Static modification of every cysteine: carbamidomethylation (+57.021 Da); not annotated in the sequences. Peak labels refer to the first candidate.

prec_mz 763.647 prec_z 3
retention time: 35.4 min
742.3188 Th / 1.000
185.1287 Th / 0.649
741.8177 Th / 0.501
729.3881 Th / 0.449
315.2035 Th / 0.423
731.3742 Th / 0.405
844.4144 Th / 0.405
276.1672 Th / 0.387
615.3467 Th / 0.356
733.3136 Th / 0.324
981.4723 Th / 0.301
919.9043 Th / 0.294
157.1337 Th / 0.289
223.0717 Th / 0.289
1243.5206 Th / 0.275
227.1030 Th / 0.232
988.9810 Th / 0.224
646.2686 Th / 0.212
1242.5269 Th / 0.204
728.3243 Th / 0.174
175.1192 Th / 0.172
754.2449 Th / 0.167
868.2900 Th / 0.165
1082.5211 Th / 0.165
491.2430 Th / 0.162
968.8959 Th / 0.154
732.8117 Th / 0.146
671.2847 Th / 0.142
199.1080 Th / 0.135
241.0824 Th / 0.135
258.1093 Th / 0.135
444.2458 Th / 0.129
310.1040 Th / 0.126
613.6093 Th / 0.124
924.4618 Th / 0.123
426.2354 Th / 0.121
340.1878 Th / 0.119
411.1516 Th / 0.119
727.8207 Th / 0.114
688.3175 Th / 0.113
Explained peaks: 157.1337 is a2, 185.1287 is b2, 315.2035 is y3, 426.2354 is y4-18, 444.2458 is y4, 671.2847 is y6-17, 688.3175 is y6
Shortlist:
- IAAPELQKGDS(+79.97)DS(+79.97)EEDEPAK - possible
Precursor neutral mass: 2287.919 Da

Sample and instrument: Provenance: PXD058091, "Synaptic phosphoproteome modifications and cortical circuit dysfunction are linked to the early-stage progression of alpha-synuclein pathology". The sample was taken from Mus musculus. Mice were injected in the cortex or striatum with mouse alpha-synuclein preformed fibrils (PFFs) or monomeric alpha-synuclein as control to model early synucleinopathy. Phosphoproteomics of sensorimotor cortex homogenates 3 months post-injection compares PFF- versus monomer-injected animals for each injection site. The protease used was trypsin. Instrument: Orbitrap Fusion Lumos (fragmentation by HCD).